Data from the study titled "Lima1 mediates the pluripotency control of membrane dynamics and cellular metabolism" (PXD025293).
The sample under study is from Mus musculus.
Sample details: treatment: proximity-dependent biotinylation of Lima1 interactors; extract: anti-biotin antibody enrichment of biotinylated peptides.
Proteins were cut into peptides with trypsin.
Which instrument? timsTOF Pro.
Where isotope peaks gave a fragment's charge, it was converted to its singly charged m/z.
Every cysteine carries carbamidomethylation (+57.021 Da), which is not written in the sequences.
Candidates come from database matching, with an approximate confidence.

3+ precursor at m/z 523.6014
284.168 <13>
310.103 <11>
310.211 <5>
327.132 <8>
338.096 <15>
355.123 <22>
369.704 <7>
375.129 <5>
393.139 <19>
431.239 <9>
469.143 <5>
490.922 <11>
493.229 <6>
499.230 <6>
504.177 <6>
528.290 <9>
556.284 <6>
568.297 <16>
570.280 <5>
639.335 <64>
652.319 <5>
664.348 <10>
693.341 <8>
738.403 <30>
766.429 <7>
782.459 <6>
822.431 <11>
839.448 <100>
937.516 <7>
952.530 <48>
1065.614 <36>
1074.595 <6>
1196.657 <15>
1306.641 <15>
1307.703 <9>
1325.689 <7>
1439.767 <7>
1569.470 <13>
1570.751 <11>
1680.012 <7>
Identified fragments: y7 at 839.45 | y5 at 639.34 | y8 at 952.53 | y9 at 1065.61 | y6 at 738.40 | b3-H2O at 355.12 | y4 at 568.30 | y10 at 1196.66 | y2 at 284.17 | y7-NH3 at 822.43 | y3 at 431.24 | y11-H2O at 1307.70 | y11 at 1325.69 | y6++ at 369.70 | int AHFH at 493.23 | b4 at 504.18 | int NEM at 375.13
Top hit: ENEMLITVAHFHK
How sure: 0.99
Mods: none | Calculated mass: 1567.7817 Da | Matched intensity: 67% | Bond coverage: 10 of 12 | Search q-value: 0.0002 | Source protein: Ubiquitin carboxyl-terminal hydrolase 7 (Usp7, Q6A4J8) | Protein positions: 986-998 | Species: Mus musculus | Precursor neutral mass: 1567.782 Da | Residues whose order the peaks leave open: E1-N2, H12-K13